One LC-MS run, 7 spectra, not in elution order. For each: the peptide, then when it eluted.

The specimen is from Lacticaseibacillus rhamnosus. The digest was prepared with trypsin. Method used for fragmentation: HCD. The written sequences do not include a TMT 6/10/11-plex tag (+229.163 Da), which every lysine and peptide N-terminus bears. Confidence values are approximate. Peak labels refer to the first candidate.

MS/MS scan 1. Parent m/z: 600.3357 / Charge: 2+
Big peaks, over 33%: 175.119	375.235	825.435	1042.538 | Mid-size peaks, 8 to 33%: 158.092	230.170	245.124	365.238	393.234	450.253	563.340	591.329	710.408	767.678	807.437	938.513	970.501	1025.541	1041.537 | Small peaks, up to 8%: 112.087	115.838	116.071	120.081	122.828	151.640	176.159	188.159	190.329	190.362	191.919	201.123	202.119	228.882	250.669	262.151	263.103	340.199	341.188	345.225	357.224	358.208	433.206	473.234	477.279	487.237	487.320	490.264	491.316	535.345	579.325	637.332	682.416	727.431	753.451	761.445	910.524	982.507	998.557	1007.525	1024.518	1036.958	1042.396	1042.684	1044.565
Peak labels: 175.119 -> y1; 262.151 -> y2; 375.235 -> y3; 490.264 -> y4; 637.332 -> y5; 807.437 -> y7; 393.234 -> b1; 450.253 -> b2; 563.340 -> b3; 710.408 -> b4; 825.435 -> b5; 938.513 -> b6; 158.092 -> y1-NH3; 245.124 -> y2-NH3; 357.224 -> y3-H2O; 358.208 -> y3-NH3; 473.234 -> y4-NH3; 365.238 -> a1; 535.345 -> a3; 682.416 -> a4; 910.524 -> a6; 591.329 -> precursor-H2O²⁺; 201.123 -> LS internal; 263.103 -> FD internal; 433.206 -> GLFD internal; 112.087 -> Imm-R-NH3; 120.081 -> Imm-F; 230.170 -> intact tag
First choice: YGLFDLSR (0.99)
Recorded at 119.1 min

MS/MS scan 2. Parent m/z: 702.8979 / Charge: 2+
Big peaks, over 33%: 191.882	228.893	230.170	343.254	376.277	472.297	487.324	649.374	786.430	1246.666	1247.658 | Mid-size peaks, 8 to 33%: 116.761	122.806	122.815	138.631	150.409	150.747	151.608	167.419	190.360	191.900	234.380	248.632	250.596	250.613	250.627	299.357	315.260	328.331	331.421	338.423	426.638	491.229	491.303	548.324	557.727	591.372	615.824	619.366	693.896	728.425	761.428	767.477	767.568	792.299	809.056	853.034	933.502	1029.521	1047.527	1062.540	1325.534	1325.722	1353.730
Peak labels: 376.277 -> y1; 491.303 -> y2; 548.324 -> y3; 649.374 -> y4; 786.430 -> y5; 933.502 -> y6; 1062.540 -> y7; 343.254 -> b1; 472.297 -> b2; 619.366 -> b3; 1029.521 -> b7; 315.260 -> a1; 591.372 -> a3; 693.896 -> precursor-H2O²⁺; 230.170 -> intact tag
First choice: IEFHTGDK (0.99)
Recorded at 63.7 min

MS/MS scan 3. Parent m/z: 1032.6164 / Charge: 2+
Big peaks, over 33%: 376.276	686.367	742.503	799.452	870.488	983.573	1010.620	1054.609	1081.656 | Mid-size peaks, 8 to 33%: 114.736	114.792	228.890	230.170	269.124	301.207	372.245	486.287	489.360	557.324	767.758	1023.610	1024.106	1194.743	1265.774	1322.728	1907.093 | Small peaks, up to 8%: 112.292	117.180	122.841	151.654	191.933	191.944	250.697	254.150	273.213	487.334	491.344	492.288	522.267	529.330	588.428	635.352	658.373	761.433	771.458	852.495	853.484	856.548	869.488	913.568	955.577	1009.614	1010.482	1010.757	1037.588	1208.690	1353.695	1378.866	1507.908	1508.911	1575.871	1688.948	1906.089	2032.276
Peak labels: 376.276 -> y1; 489.360 -> y2; 588.428 -> y3; 742.503 -> y5; 856.548 -> y6; 913.568 -> y7; 1010.620 -> y8; 1081.656 -> y9; 1194.743 -> y10; 1265.774 -> y11; 1378.866 -> y12; 1507.908 -> y13; 301.207 -> b1; 372.245 -> b2; 486.287 -> b3; 557.324 -> b4; 686.367 -> b5; 799.452 -> b6; 870.488 -> b7; 983.573 -> b8; 1054.609 -> b9; 1208.690 -> b11; 1322.728 -> b12; 1575.871 -> b15; 1688.948 -> b16; 1037.588 -> b9-NH3; 273.213 -> a1; 529.330 -> a4; 658.373 -> a5; 771.458 -> a6; 955.577 -> a8; 1023.610 -> precursor-H2O²⁺; 1024.106 -> precursor-NH3²⁺; 254.150 -> PGV internal; 269.124 -> PGN internal; 522.267 -> PGNPGV internal; 230.170 -> intact tag; 1508.911 -> y13+i
First choice: AANAELAIAPGNPGVIK (0.99)
Recorded at 111.0 min

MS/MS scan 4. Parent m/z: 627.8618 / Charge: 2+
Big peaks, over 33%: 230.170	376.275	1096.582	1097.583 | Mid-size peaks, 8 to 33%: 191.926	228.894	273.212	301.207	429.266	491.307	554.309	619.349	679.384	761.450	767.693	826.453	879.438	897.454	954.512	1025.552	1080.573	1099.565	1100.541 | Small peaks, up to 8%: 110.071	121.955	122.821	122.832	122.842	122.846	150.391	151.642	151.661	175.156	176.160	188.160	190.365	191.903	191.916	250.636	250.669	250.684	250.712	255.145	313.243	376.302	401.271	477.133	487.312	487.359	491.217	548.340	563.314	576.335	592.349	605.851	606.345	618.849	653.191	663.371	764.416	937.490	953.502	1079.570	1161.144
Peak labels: 376.275 -> y1; 491.307 -> y2; 592.349 -> y3; 679.384 -> y4; 826.453 -> y5; 954.512 -> y6; 301.207 -> b1; 429.266 -> b2; 576.335 -> b3; 663.371 -> b4; 764.416 -> b5; 879.438 -> b6; 937.490 -> y6-NH3; 273.212 -> a1; 401.271 -> a2; 548.340 -> a3; 618.849 -> precursor-H2O²⁺; 619.349 -> precursor-NH3²⁺; 230.170 -> intact tag
First choice: AQFSTDK (0.99)
Recorded at 53.2 min

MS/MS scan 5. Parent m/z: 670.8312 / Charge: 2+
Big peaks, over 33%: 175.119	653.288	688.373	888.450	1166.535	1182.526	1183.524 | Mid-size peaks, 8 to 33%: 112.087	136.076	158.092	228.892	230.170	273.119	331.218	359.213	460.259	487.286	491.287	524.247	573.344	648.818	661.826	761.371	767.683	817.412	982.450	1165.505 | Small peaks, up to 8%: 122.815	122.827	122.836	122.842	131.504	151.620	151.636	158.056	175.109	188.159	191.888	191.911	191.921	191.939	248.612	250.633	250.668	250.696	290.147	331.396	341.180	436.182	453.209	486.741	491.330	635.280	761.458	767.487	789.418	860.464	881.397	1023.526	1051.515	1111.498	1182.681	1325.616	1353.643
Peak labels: 175.119 -> y1; 290.147 -> y2; 453.209 -> y3; 524.247 -> y4; 653.288 -> y5; 881.397 -> y7; 982.450 -> y8; 359.213 -> b1; 460.259 -> b2; 573.344 -> b3; 688.373 -> b4; 817.412 -> b5; 888.450 -> b6; 1051.515 -> b7; 1166.535 -> b8; 158.092 -> y1-NH3; 273.119 -> y2-NH3; 436.182 -> y3-NH3; 635.280 -> y5-H2O; 331.218 -> a1; 789.418 -> a5; 1023.526 -> a7; 661.826 -> precursor-H2O²⁺; 112.087 -> Imm-R-NH3; 136.076 -> Imm-Y; 230.170 -> intact tag
First choice: ETLDEAYDR (0.99)
Recorded at 57.5 min

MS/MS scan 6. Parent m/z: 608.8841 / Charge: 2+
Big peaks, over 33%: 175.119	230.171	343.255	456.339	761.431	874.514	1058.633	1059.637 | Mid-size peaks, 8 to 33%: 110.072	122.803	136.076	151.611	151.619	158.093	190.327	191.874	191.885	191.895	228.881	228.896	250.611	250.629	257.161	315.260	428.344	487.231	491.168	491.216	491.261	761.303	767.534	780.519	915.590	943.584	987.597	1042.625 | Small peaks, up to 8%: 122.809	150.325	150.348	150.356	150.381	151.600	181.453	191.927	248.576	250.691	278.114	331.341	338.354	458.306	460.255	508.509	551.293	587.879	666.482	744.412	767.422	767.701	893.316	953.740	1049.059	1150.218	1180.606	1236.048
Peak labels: 175.119 -> y1; 551.293 -> y5; 761.431 -> y7; 874.514 -> y8; 343.255 -> b1; 456.339 -> b2; 666.482 -> b4; 780.519 -> b6; 943.584 -> b7; 158.093 -> y1-NH3; 257.161 -> y2-NH3; 744.412 -> y7-NH3; 315.260 -> a1; 428.344 -> a2; 915.590 -> a7; 278.114 -> GGY internal; 136.076 -> Imm-Y; 230.171 -> intact tag
First choice: LLPLGGYVR (0.99)
Recorded at 122.2 min

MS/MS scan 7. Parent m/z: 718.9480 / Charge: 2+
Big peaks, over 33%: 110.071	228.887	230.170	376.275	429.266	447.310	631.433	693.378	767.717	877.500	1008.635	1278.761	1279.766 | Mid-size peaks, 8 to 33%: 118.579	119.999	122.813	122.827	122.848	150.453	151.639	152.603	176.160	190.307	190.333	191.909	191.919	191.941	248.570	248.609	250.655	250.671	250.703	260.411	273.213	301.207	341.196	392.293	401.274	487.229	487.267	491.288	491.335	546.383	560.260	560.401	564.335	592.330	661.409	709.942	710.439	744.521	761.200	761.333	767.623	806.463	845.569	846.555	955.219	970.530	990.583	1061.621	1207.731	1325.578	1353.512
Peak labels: 376.275 -> y1; 447.310 -> y2; 560.401 -> y3; 631.433 -> y4; 744.521 -> y5; 845.569 -> y6; 1008.635 -> y7; 301.207 -> b1; 429.266 -> b2; 592.330 -> b3; 693.378 -> b4; 806.463 -> b5; 877.500 -> b6; 990.583 -> b7; 1061.621 -> b8; 273.213 -> a1; 401.274 -> a2; 564.335 -> a3; 709.942 -> precursor-H2O²⁺; 710.439 -> precursor-NH3²⁺; 230.170 -> intact tag
First choice: AQYTIALAK (0.99)
Recorded at 98.0 min